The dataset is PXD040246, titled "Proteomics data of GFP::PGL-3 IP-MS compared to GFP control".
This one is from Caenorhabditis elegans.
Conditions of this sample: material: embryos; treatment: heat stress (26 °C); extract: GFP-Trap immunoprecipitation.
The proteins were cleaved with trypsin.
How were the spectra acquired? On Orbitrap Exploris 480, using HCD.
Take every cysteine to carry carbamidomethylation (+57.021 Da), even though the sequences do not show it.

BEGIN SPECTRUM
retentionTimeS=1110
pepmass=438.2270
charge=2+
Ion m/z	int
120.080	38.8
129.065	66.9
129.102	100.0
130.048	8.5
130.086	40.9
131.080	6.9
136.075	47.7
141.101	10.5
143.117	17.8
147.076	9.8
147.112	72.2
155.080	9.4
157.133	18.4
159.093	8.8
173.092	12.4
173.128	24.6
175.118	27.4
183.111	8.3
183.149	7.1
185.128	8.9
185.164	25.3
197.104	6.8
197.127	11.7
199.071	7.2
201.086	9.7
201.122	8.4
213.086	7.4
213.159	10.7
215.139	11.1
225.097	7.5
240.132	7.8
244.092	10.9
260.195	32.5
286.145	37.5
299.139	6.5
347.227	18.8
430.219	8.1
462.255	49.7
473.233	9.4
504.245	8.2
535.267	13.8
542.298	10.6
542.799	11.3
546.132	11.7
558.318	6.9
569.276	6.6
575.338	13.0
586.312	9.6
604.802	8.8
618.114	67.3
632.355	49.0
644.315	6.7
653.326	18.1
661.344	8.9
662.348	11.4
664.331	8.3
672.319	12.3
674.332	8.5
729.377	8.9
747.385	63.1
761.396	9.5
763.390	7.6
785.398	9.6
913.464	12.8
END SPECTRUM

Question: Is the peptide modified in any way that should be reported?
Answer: No reportable modification.

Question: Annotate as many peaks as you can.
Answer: 147.112 is y1 +K; 260.195 is y2 +I; 347.227 is y3 +S; 462.255 is y4 +D; 575.338 is y5 +L; 632.355 is y6 +G; 747.385 is y7 +D; 129.065 is b2 +GA; 244.092 is b3 +D; 129.102 is y1-H2O; 130.086 is y1-NH3; 729.377 is y7-H2O

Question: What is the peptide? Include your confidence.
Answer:
1. GADGLDSIK	99%

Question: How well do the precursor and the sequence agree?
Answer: m/z (calc) = 438.2271; error = -0.2 ppm.

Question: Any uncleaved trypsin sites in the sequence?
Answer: No missed sites.

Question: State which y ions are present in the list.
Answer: y1, y2, y3, y4, y5, y6 and y7.